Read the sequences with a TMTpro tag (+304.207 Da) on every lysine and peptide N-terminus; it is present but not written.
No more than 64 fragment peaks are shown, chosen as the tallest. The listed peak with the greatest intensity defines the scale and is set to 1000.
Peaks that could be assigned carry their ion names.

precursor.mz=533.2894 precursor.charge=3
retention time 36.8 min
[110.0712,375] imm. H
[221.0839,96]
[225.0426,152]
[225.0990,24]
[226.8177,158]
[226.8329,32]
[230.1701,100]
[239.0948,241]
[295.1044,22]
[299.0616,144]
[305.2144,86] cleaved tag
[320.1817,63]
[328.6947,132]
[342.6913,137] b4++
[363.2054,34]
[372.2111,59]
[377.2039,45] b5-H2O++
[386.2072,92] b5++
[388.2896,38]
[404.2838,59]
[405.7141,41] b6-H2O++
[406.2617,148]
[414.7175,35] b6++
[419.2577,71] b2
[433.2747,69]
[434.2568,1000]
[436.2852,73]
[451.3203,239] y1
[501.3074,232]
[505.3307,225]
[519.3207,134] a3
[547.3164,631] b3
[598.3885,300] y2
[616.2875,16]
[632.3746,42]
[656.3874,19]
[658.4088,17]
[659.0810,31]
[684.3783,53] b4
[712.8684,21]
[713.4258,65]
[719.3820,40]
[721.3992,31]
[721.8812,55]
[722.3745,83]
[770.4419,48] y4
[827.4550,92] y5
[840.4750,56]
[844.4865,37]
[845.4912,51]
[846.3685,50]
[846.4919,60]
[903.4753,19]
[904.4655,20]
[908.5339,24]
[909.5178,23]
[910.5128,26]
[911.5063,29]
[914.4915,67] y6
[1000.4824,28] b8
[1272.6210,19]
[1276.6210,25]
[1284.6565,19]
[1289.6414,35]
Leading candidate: GGQHSGGN(deam)FK (0.99)
Molecular formula: C57[13C]14H110N16[15N]4O21 | Error: -2.6 ppm | Bond coverage: 7 of 9 | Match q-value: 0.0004

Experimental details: Cleaved with trypsin. Source instrument: Orbitrap Fusion Lumos.